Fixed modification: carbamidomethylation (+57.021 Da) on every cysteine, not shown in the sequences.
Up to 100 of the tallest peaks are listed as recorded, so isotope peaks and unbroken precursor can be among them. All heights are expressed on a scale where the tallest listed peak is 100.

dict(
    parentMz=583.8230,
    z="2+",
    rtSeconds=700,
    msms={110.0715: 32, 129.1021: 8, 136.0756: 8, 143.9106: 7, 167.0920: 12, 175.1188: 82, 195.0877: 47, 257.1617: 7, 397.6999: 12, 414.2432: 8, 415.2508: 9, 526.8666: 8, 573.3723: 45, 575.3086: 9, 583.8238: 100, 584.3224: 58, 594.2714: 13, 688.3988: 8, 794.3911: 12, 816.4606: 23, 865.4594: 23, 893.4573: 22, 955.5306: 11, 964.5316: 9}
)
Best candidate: GHRQDLSVVR
ID confidence: 0.99
Mods: none | Molecular formula: C48H83N19O15 | Cleavages seen: 7 of 9 | Protein match: Large ribosomal subunit protein bL21 (rplU, A0A1I7MTP4) | Residues: 88-97 | Neutral mass: 1165.631 Da | Residues whose order the peaks leave open: G1-H2, L6-S7
Assigned peaks: y_1 (175.1188) | y_5 (573.3723) | y_6 (688.3988) | y_7 (816.4606) | b_2 (195.0877) | b_5 (594.2714) | b_7 (794.3911) | b_7++ (397.6999) | b_8 (893.4573) | y_2-NH3 (257.1617) | y_8-NH3 (955.5306) | a_2 (167.0920) | a_8 (865.4594) | precursor-NH3++ (575.3086) | precursor++ (583.8238) | Imm-H (110.0715) | precursor++ M+1 (584.3224)

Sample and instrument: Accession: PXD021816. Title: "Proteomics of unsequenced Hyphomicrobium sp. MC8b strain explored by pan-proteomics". The specimen is from Hyphomicrobium sp. MC8b. The sample: strain: MC8b; material: cells; medium: mineral minimal medium; time: exponential phase; genome: PRJEB40967. The protease used was trypsin. These spectra were measured on Q Exactive HF.